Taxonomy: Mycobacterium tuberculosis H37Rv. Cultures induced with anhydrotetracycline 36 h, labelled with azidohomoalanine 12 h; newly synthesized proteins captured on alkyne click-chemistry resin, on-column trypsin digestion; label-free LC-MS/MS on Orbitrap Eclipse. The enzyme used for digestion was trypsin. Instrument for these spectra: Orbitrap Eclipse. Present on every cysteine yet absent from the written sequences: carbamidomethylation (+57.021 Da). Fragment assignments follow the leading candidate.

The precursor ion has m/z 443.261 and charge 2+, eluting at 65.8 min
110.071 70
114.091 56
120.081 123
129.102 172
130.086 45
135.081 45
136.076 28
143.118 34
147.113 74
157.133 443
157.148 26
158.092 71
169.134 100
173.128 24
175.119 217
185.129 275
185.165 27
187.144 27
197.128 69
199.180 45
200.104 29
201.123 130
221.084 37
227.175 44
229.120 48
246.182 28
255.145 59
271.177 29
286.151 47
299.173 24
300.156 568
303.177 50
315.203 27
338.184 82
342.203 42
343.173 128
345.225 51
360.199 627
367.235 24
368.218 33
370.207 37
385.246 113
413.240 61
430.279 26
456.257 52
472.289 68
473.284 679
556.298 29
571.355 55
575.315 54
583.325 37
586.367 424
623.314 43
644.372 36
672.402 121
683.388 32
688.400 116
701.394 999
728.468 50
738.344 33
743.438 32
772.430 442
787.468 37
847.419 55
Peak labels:
- a2, 157.133
- y1-NH3, 158.092
- y1, 175.119
- b2, 185.129
- internal-LL-CO, 199.180
- internal-DL-CO, 201.123
- internal-LL, 227.175
- internal-DL, 229.120
- y3-NH3, 286.151
- internal-LGGA, 299.173
- b3, 300.156
- y3, 303.177
- internal-DLL, 342.203
- y4-NH3, 343.173
- y4, 360.199
- a4, 385.246
- b4, 413.240
- y5-NH3, 456.257
- y5, 473.284
- y6, 586.367
- y7-H2O, 683.388
- y7, 701.394
- y8, 772.430
Best candidate: LADLLGGAR (almost certain, 99%)
Modified residues: none
Calculated mass: 884.5080 Da
Share of listed intensity explained: 72%
Protein's organism: Mycobacterium tuberculosis
Observed mass: 884.507 Da
Order not shown by the fragments: G7-A8